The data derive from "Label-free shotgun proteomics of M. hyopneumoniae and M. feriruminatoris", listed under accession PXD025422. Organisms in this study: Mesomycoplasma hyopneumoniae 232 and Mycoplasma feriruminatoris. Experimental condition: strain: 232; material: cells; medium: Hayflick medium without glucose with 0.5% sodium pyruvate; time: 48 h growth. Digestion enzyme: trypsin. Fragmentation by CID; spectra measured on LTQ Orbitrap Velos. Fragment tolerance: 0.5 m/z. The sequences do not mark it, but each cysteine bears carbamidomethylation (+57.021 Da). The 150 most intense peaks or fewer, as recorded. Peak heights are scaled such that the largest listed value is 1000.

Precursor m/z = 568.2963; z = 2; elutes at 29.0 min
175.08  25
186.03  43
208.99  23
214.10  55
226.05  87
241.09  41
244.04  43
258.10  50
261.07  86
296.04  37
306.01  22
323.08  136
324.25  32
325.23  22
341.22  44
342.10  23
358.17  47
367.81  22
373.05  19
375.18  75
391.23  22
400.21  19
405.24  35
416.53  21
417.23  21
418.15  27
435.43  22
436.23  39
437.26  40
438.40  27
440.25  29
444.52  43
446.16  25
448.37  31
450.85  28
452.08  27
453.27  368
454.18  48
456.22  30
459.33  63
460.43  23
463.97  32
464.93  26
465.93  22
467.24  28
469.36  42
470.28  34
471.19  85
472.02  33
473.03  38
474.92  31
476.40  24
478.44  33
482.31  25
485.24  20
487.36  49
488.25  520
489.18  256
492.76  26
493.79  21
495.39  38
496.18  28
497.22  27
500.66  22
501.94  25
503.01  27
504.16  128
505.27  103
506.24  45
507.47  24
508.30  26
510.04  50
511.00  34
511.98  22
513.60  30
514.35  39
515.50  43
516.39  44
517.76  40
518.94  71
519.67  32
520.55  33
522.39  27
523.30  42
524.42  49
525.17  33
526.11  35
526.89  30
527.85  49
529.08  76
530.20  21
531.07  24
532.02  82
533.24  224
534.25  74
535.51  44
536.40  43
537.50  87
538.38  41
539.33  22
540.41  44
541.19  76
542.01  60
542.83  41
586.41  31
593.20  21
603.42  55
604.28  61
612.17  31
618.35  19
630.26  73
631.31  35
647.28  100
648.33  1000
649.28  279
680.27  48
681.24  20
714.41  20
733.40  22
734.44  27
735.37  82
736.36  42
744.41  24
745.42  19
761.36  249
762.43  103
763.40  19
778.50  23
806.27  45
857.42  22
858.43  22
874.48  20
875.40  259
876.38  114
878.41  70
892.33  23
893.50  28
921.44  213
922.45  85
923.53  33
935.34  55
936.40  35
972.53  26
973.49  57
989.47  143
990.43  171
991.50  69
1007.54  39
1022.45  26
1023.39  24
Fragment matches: 241.09 b2-NH3, 258.10 b2, 261.07 y2, 375.18 y3, 405.24 b3, 471.19 y4-NH3, 472.02 y4-NH3 M+1, 488.25 y4, 533.24 b4, 534.25 b4 M+1, 630.26 b5-H2O, 648.33 b5, 649.28 b5 M+1, 761.36 b6, 762.43 b6 M+1, 857.42 b7-H2O, 858.43 b7-NH3, 875.40 b7, 876.38 b7 M+1, 878.41 y7, 989.47 b8
Rank 1: TRFQDLNNK
Estimated confidence: high, 99%
Molecular formula: C48H78N16O16; Monoisotopic mass: 1134.5782 Da; Intensity explained: 38%; Backbone bonds with an ion: 7 of 8; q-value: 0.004; From protein: Phosphoglycerate kinase (pgk, Q7WZ28); Organism: Mesomycoplasma hyopneumoniae; Neutral mass: 1134.578 Da